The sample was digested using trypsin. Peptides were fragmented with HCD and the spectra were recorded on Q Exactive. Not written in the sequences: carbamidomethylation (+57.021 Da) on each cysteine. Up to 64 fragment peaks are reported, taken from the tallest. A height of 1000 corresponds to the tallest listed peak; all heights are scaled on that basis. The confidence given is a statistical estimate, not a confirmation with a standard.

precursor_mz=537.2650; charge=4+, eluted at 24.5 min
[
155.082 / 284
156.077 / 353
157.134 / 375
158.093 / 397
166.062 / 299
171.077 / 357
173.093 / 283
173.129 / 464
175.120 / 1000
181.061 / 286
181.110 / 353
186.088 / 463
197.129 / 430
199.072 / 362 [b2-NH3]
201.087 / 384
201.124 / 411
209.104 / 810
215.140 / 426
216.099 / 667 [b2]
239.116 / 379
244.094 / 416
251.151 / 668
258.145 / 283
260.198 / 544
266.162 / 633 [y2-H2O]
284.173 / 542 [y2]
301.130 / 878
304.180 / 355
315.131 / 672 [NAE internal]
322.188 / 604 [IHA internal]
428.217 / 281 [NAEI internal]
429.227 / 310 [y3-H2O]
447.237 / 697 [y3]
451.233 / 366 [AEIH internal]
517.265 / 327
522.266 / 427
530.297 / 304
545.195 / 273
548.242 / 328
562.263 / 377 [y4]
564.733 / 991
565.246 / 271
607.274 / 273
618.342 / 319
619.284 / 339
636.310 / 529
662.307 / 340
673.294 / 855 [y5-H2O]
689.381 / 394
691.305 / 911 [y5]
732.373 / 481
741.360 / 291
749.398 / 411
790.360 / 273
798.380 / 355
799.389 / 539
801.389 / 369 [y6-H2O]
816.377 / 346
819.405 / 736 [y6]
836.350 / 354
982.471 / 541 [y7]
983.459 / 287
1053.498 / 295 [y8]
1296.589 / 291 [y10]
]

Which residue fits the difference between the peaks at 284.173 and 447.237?
Subtraction gives 163.064, which matches the residue mass of tyrosine (Y) (163.063).

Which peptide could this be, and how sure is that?
TNAEIHAINEAYKEDYHK
Confidence: 99%

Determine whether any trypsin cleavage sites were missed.
No cut occurred after K13, so the count is 1.

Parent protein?
Annexin (ANXA6, A0A286X7S2, Cavia porcellus), residues 526 to 543.

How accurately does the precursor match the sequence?
Using the theoretical m/z of 537.2605, one obtains an error of +8.5 ppm.

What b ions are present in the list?
b2.